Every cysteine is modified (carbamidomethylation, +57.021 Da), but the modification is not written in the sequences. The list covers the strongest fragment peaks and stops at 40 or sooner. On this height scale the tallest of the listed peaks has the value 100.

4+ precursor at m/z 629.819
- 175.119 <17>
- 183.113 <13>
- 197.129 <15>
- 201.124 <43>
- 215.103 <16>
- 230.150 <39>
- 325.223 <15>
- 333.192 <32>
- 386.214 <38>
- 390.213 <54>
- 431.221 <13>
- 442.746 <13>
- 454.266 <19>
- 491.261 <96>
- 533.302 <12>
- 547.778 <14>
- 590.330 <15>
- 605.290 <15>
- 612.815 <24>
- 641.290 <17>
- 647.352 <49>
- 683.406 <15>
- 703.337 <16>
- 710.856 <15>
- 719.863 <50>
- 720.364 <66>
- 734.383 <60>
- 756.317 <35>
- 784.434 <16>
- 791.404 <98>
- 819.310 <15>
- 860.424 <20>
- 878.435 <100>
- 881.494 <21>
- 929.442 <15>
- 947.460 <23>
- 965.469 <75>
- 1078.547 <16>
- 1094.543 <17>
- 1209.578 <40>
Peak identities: y2 (333.192); y3 (390.213); y4 (491.261); y5 (590.330); y6 (647.352); y7 (734.383); y8 (791.404); y9 (878.435); y10 (965.469); y11 (1078.547); b2 (230.150); b6 (683.406); b11^2 (612.815); b13^2 (719.863); y9-18 (860.424); y10-18 (947.460); b13-18^2 (710.856); IS-18 internal (183.113); PV internal (197.129); IS internal (201.124); VD internal (215.103); PVK internal (325.223); PVKE internal (454.266); PNSENV internal (641.290); b13^2 M+1 (720.364)
Call: KTPVKEPNSENVDISSGSGVTGWK (secure)
Modifications: none
Formula: C108H174N30O39
Protein: small monomeric GTPase (rab10, A0A8P4K5R2)
Taxon: Dicentrarchus labrax
Neutral mass: 2515.247 Da
Order not shown by the fragments: K1-T2, P3-E6, P7-N11, V12-D13, W23-K24

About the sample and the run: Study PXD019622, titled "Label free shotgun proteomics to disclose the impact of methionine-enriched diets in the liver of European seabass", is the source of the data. The sample was taken from Dicentrarchus labrax. Experimental condition: material: liver; time: 85 days of feeding. The digesting enzyme was trypsin. Instrument for these spectra: Q Exactive.